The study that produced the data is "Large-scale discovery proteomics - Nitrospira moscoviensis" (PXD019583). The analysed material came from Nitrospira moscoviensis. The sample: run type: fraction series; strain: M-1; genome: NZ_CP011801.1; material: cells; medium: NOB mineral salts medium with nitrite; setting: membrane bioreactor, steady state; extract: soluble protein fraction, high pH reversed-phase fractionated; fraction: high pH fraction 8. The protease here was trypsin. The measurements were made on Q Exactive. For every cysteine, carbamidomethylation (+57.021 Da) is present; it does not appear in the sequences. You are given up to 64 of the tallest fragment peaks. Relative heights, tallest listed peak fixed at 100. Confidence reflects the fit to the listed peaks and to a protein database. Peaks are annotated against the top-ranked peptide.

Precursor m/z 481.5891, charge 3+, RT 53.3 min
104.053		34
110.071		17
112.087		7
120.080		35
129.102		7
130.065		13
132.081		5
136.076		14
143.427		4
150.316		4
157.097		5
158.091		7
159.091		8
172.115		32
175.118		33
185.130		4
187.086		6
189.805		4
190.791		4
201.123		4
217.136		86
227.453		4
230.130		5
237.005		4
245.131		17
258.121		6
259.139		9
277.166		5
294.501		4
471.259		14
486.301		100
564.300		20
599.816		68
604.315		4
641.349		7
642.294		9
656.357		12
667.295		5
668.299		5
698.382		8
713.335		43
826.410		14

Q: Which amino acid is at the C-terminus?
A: R = arginine.

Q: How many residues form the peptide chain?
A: Its length is 12 residues.

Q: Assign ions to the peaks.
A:
175.118: y1 +R
486.301: y4 +PLT
698.382: y6 +PD
471.259: y8^2 +SR
564.300: y9^2 +W
599.816: y10^2 +A
656.357: y11^2 +L
245.131: b2 +ML
158.091: y1-NH3
259.139: y2-NH3
217.136: a2
185.130: internal LA
230.130: internal AW-CO
258.121: internal AW
104.053: imm(M)
112.087: imm(R-NH3)
159.091: imm(W)

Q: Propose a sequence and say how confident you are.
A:
1) MLAWSRPDPLTR: near certain

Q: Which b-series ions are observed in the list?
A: b2.

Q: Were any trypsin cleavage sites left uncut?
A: No missed sites.